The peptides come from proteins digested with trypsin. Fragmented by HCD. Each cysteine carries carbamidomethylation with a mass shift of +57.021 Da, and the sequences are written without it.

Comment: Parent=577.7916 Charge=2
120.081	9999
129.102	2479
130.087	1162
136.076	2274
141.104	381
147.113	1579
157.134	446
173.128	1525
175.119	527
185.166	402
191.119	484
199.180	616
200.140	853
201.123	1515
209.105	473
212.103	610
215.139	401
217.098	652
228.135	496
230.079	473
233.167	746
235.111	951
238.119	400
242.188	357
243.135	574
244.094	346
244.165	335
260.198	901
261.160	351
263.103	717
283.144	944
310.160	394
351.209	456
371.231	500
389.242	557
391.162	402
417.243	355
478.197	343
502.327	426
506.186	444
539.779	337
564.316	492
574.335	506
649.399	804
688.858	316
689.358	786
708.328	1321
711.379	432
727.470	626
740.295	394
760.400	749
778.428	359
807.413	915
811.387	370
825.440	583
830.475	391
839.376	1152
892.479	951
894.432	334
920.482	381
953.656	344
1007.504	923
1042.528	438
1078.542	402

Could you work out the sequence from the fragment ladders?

Precursor m/z 577.7916 at 2+ works out to 1153.569 Da neutral mass.

y-ion ladder, read starting at the C-terminus, from H2O plus a proton (19.018):
y1 147.113: +128.095 = K
y2 260.198: +113.085 = L/I
y3 389.242: +129.044 = E
y4 502.327: +113.085 = L/I
y5 649.399: +147.072 = F
y6 778.428: +129.029 = E
y7 892.479: +114.051 = N
y8 1007.504: +115.025 = D
From the final y ion to the full peptide (MH+): 147.07 = F

b ions read from the N-terminal end; the starting point is a proton (1.007):
b2 263.103: +262.096 = tentatively D + F, or M + M, order unknown
b4 506.186: +243.083 = tentatively D + Q, or E + N, or G + W, order unknown

Spectrum assigned to FDNEFIELK (calc. 1153.566 Da). The ladders do not distinguish L from I.

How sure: 0.99
What each peak is:
| m/z | ion |
|---|---|
| 120.081 | imm. F |
| 129.102 | y1-H2O |
| 130.087 | y1-NH3 |
| 147.113 | y1 |
| 235.111 | a2 |
| 242.188 | y2-H2O |
| 260.198 | y2 |
| 263.103 | b2 |
| 371.231 | y3-H2O |
| 389.242 | y3 |
| 391.162 | internal-NEF |
| 478.197 | a4 |
| 502.327 | y4 |
| 506.186 | b4 |
| 649.399 | y5 |
| 778.428 | y6 |
| 892.479 | y7 |
| 1007.504 | y8 |